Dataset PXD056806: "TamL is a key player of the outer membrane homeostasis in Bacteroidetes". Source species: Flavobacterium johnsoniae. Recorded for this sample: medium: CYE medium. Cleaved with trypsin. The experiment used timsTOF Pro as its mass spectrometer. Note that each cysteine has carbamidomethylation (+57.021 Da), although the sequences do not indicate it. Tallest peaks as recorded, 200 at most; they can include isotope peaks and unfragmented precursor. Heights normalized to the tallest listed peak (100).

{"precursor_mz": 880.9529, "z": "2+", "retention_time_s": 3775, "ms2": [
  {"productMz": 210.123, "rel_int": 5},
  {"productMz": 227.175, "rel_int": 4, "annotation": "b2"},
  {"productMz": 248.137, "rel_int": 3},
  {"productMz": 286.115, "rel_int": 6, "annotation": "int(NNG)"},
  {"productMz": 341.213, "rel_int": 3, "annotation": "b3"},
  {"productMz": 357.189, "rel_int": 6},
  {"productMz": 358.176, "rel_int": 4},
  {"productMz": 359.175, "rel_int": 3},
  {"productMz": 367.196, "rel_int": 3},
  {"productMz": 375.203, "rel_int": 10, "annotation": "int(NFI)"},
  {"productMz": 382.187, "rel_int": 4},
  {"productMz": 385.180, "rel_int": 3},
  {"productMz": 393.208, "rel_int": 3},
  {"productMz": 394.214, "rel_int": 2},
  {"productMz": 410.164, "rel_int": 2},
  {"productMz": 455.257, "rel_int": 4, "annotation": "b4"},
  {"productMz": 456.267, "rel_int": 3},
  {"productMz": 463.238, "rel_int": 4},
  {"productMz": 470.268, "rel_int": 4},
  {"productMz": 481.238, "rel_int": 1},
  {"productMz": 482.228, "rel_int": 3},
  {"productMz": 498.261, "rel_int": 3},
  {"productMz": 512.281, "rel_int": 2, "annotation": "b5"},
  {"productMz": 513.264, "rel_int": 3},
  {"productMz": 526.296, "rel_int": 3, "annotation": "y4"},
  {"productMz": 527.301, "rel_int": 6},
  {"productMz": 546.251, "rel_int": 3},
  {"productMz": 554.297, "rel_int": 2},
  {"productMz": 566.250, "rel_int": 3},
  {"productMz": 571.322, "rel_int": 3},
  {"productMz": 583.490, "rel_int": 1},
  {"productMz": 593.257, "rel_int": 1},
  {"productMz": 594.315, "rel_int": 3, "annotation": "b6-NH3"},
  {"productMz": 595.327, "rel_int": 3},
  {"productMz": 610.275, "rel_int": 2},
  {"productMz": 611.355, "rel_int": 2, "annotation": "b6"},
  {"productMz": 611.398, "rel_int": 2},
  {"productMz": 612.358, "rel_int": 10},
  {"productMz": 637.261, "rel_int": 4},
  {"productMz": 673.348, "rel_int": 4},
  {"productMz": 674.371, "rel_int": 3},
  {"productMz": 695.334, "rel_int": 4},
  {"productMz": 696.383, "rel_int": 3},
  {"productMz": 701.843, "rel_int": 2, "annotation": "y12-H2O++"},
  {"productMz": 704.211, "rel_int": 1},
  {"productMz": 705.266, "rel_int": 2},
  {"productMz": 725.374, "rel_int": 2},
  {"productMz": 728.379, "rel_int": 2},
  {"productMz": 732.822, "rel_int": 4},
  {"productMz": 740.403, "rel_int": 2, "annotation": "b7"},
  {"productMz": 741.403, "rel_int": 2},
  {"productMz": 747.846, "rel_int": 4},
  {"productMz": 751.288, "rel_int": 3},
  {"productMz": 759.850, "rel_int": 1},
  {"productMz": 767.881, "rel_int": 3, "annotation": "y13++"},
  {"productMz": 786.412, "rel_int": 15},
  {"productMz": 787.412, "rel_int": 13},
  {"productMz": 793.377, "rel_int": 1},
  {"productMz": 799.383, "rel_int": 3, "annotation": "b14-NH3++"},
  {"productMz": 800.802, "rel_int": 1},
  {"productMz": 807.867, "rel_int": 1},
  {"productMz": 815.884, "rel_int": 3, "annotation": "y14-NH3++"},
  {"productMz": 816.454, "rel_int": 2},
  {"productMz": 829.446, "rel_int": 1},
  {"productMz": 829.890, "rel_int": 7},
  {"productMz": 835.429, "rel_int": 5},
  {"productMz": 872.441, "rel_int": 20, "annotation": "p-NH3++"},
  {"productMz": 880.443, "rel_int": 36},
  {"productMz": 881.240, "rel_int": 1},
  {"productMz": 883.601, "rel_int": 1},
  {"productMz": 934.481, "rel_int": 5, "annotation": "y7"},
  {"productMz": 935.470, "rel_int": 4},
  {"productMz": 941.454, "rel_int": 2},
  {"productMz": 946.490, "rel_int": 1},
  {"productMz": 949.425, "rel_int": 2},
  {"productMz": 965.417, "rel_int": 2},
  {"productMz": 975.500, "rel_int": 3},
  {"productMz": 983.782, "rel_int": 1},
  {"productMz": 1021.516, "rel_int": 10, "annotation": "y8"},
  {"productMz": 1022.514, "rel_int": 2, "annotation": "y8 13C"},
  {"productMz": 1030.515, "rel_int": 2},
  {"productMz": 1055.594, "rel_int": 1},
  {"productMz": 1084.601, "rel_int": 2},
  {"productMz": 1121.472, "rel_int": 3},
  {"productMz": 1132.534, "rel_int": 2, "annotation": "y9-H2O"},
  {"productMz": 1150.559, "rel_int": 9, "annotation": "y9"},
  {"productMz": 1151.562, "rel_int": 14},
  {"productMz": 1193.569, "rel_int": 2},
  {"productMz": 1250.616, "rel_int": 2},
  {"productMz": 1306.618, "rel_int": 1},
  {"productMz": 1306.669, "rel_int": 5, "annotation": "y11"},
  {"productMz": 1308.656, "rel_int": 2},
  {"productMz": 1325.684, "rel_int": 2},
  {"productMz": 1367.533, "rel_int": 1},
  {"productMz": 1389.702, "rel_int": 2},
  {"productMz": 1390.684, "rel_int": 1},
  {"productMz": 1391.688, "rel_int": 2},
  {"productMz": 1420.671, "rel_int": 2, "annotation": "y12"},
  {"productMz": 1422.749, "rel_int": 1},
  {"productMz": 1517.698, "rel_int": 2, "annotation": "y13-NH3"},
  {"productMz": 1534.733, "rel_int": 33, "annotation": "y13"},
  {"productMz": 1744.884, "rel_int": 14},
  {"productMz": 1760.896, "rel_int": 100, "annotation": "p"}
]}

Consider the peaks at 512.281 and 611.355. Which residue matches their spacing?
The separation is 99.074, consistent with valine (V) at residue mass 99.068.

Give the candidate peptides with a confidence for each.
IINNGVESFNFIEHK
How sure: near certain, 99%

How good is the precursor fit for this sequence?
The deviation from the calculated m/z of 880.9519 is +1.1 ppm.

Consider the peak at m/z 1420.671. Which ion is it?
Assignment for m/z 1420.671: y12, i.e. the last 12 residues (NGVESFNFIEHK), charge 1+.